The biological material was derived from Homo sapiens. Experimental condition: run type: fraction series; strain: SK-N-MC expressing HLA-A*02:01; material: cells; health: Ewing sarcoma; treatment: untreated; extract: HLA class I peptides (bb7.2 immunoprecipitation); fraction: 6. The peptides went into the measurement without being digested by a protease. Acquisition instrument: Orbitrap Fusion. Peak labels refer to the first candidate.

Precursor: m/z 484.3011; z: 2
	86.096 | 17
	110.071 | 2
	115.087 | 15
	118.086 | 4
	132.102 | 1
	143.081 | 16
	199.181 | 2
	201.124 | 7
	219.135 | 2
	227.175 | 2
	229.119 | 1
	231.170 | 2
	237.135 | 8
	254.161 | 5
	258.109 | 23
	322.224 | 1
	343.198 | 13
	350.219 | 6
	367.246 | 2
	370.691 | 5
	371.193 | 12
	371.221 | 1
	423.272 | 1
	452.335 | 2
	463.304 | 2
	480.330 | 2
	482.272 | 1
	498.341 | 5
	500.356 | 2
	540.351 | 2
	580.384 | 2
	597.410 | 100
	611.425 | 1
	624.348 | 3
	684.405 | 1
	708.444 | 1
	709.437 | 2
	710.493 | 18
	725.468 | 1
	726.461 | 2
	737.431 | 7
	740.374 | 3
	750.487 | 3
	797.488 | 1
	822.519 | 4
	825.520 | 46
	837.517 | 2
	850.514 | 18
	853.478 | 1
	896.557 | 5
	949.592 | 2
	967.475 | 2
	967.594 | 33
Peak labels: y1 118.086, y2 231.170, y4 500.356, y5 597.410, y6 710.493, y7 825.520, y8 896.557, b2 143.081, b3 258.109, b4 371.193, b6 624.348, b7 737.431, b8 850.514, y5-NH3 580.384, a2 115.087, a4 343.198, a7 709.437, a8 822.519, precursor 967.594, IL-CO internal 199.181, DI-CO internal 201.124, IL internal 227.175, DI internal 229.119, PR internal 254.161, IPR internal 367.246, IPRI internal 480.330, DIPR internal 482.272, Imm-L/I 86.096
Sequence: AADIPRILV, 99%
Molecular formula: C44H78N12O12
Precursor error: +1.5 ppm
Share of listed intensity explained: 86%
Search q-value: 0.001
Protein's organism: Homo sapiens
Precursor neutral mass: 966.588 Da